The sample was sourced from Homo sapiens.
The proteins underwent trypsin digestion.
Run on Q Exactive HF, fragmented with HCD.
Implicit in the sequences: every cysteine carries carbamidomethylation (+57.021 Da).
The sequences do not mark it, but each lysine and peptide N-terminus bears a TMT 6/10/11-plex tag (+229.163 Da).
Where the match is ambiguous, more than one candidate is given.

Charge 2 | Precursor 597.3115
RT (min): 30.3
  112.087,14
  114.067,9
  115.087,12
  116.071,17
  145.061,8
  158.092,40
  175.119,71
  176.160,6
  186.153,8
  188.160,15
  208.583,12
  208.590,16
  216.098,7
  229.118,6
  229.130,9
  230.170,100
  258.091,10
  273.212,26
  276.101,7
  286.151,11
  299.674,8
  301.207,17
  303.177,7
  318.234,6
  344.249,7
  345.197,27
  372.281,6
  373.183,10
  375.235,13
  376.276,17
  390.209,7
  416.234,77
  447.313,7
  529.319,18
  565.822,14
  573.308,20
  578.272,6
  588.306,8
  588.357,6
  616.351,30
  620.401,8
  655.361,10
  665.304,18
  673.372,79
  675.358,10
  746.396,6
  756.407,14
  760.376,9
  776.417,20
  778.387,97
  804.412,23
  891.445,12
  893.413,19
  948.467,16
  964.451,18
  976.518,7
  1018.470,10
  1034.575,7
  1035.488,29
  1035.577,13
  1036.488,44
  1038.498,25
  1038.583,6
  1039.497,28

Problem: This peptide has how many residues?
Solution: A total of 10 residues.

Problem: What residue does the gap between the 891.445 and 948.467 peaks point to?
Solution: Gap: 57.022 | Match: glycine (G) | Residue mass: 57.021

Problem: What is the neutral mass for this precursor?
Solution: Take the m/z, subtract 1.00728, multiply what remains by 2, and you get 1192.608 Da.

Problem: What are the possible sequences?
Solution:
* ADLSGMSGAR - 99%

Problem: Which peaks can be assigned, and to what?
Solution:
y1 175.119
y3 303.177
y4 390.209
y6 578.272
y7 665.304
y8 778.387
y9 893.413
b1 301.207
b2 416.234
b3 529.319
b4 616.351
b5 673.372
b6 804.412
b7 891.445
b8 948.467
y1-NH3 158.092
y2-NH3 229.130
y3-NH3 286.151
y4-NH3 373.183
y8-H2O 760.376
b5-H2O 655.361
a1 273.212
a4 588.357
a6 776.417
parent-H2O(2+) 588.306
internal SG 145.061
internal SGA 216.098
internal DL 229.118
internal SGM-H2O 258.091
internal SGM 276.101
imm(R-NH3) 112.087
cleaved tag 230.170

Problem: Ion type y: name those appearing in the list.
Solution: y1, y3, y4, y6, y7, y8 and y9.

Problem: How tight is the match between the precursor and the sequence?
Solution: Theoretical m/z 597.3109; mass error +1.0 ppm.